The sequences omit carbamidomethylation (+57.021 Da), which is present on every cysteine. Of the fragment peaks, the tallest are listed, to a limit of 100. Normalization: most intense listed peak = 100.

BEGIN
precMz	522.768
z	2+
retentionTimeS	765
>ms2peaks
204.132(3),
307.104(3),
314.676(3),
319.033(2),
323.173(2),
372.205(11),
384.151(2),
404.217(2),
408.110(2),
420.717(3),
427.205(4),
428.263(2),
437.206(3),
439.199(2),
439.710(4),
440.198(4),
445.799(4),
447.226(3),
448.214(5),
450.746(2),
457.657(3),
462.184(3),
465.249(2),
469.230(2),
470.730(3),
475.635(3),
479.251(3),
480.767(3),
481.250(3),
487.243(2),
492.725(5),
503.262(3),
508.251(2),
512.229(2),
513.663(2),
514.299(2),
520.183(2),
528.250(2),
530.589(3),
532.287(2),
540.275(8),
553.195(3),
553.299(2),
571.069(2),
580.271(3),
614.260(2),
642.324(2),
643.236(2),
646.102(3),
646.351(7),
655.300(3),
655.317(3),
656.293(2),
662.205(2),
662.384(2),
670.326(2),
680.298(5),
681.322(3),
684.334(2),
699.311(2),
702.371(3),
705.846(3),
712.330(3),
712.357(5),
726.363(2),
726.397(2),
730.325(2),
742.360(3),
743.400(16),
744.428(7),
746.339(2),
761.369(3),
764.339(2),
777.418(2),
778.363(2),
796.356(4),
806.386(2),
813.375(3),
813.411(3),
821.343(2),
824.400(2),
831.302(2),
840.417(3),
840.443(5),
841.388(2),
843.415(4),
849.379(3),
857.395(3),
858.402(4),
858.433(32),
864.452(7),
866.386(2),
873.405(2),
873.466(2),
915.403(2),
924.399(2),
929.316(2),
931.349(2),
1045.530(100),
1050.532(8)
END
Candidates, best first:
  SVDPNKAEGK (99%)
Theoretical neutral mass: 1043.5247 Da
Share of listed intensity explained: 24%
Protein's organism: Caulobacter vibrioides
Observed mass: 1043.521 Da
Peak assignments:
- y2+, 204.132
- y4+, 404.217
- y6+, 646.351
- y7+, 743.400
- y7++, 372.205
- y8+, 858.433
- y9++, 479.251
- b7+, 712.357
- b8+, 841.388
- y5-H2O+, 514.299
- y6-H2O++, 314.676
- y7-NH3+, 726.363
- y8-H2O+, 840.417
- y8-H2O++, 420.717
- y9-NH3++, 470.730
- a8+, 813.411
- int. PNKAE, 540.275

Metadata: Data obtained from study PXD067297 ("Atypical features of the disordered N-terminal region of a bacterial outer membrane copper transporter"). Organism: Caulobacter vibrioides NA1000. The digesting enzyme was trypsin. Instrument: timsTOF Pro.